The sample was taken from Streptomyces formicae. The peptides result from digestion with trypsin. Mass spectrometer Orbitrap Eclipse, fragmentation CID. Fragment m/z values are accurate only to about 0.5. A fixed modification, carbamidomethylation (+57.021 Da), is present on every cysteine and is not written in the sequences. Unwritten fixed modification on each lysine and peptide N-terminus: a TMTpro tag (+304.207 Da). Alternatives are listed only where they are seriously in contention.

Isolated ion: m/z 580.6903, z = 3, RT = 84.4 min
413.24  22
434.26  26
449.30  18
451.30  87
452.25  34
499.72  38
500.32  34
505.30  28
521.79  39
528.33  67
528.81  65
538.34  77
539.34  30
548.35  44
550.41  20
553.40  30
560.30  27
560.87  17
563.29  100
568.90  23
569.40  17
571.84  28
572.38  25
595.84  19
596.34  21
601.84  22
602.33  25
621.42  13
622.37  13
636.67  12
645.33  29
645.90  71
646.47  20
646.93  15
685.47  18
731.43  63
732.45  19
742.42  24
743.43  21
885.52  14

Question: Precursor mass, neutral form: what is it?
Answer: 1739.049 Da; that is (m/z − 1.00728) times 3.

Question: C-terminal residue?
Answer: Lysine, symbol K.

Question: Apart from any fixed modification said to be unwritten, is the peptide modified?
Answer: None to report.

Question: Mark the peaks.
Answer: y1-NH3 or b6-H2O²⁺ = 434.26, y1 = 451.30, y1 13C = 452.25, b7²⁺ = 499.72, y7²⁺ = 505.30, b8²⁺ = 528.33, y2 = 538.34, y2 13C = 539.34, y8²⁺ = 563.29, b9²⁺ = 601.84, b10²⁺ = 645.33, y3 = 685.47, b4 = 731.43, b4 13C = 732.45, y4 = 742.42, b6 = 885.52

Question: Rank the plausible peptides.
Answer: IVVDPGLGFSK
Match confidence: 0.99